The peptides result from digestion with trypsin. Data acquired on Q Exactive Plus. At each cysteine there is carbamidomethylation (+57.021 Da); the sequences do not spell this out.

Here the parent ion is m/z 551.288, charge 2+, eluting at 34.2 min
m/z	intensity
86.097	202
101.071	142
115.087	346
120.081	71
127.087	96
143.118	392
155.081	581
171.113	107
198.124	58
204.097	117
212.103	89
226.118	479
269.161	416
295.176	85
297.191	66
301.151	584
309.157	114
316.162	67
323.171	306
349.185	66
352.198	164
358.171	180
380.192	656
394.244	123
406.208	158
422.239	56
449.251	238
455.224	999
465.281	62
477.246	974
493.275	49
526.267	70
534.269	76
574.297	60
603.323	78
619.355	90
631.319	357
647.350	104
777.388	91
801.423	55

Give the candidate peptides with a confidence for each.
GLPGPPGAPGPQG
Match confidence: 0.99

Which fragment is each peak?
204.10 y2, 301.15 y3, 358.17 y4, 455.22 y5, 777.39 y9, 171.11 b2, 422.24 b5, 647.35 b8, 801.42 b10, 143.12 a2, 394.24 a5, 619.36 a8, 226.12 int PGA, 309.16 int GPPG, 323.17 int PPGA, 349.19 int PGPP, 380.19 int PGPQ, 406.21 int PGPPG, 477.25 int PGPPGA, 86.10 imm. L/I, 101.07 imm. Q

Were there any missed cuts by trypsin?
None were missed.

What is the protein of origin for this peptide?
Collagen alpha-1(I) chain (COL1A1, Q9XSJ7), residues 184 to 196; number of other genes with the same peptide: 2.

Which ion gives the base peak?
The peak at m/z 455.224 comes from y5, that is, the last 5 residues (PGPQG), charge 1+.

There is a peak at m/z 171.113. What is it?
At m/z 171.113: b2, corresponding to the first 2 residues (GL), charge 1+.